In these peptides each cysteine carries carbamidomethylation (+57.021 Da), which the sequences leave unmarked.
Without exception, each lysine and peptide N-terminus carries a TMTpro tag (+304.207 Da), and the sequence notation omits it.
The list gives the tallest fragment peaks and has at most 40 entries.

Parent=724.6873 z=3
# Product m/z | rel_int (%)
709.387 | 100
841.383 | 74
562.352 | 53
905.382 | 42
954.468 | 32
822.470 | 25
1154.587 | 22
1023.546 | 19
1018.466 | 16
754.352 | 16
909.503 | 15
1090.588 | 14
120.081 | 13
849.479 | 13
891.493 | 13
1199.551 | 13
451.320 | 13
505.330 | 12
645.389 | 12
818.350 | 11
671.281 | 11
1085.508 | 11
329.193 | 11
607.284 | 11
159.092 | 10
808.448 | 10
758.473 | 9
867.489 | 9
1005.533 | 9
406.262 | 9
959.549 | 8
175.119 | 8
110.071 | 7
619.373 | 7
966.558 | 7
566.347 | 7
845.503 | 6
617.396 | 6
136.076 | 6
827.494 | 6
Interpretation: TVGM[+15.9949]LSNMISFYDM[+15.9949]AR
How sure: firm, 99%
Alternatives: none
Calculated mass: 2171.0386 Da | Precursor error: +0.7 ppm | Share of listed intensity explained: 86% | Bonds covered: 12 of 15 | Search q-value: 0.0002 | Observed mass: 2171.040 Da | Residues the ladder does not order: Y12-A15
Identified fragments: 120.081 -> F immonium; 136.076 -> Y immonium; 175.119 -> y1; 329.193 -> y3-CH4SO; 406.262 -> b1; 505.330 -> b2; 562.352 -> b3; 607.284 -> y5-CH4SO; 645.389 -> b4-CH4SO; 671.281 -> y5; 709.387 -> b4; 754.352 -> y6-CH4SO; 758.473 -> b5-CH4SO; 818.350 -> y6; 822.470 -> b5; 841.383 -> y7-CH4SO; 845.503 -> b6-CH4SO; 891.493 -> b6-H2O; 905.382 -> y7; 909.503 -> b6; 954.468 -> y8-CH4SO; 959.549 -> b7-CH4SO; 1005.533 -> b7-H2O; 1018.466 -> y8; 1023.546 -> b7; 1085.508 -> y9-CH4SO; 1090.588 -> b8-CH4SO; 1154.587 -> b8; 1199.551 -> y10-CH4SO
Apparently also in the isolation window: NISFTVWDVGGQDK (3+, m/z 725.40): 451.320 -> y1; 566.347 -> y2; 619.373 -> b3; 808.448 -> y5; 867.489 -> b5; 966.558 -> b6

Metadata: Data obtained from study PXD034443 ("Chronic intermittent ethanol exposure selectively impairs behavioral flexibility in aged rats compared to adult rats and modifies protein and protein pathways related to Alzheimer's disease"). Taxonomy: Rattus norvegicus. The enzyme used for digestion was trypsin. Recorded on Q Exactive HF.